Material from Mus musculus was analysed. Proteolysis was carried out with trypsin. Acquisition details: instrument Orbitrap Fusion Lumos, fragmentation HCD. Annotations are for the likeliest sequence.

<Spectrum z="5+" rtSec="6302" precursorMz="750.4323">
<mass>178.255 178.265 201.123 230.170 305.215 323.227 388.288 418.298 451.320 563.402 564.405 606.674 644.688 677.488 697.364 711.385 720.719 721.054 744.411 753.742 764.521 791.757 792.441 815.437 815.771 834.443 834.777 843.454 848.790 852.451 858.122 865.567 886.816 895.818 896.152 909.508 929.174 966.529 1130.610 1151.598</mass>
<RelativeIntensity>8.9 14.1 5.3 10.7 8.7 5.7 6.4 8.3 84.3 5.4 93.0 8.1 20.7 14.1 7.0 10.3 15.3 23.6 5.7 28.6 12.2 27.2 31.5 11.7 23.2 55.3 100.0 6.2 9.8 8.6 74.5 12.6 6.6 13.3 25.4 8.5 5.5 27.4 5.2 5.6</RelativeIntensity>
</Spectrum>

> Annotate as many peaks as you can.
b17^3 isotope = 834.777, y2 = 564.405, y1 = 451.320, b18^3 = 858.122, b17^3 = 834.443, b14^3 = 753.742, b11^2 = 966.529, b15^3 = 791.757, b19^3 isotope = 896.152, b13^3 isotope = 721.054, b16^3 isotope = 815.771, b11^3 = 644.688, b13^3 = 720.719, y3 = 677.488, b19^3 = 895.818, y5 = 865.567, y4 = 764.521, b16^3 = 815.437, tag ion = 305.215, b10^2 = 909.508, b1 = 418.298, b10^3 = 606.674, b7 = 1151.598, internal VT = 201.123

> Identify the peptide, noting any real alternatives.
{"(tmtpro)-LFLNEDDK(tmtpro)PHNPMVNAGAIVVTSLIK(tmtpro)": "high"}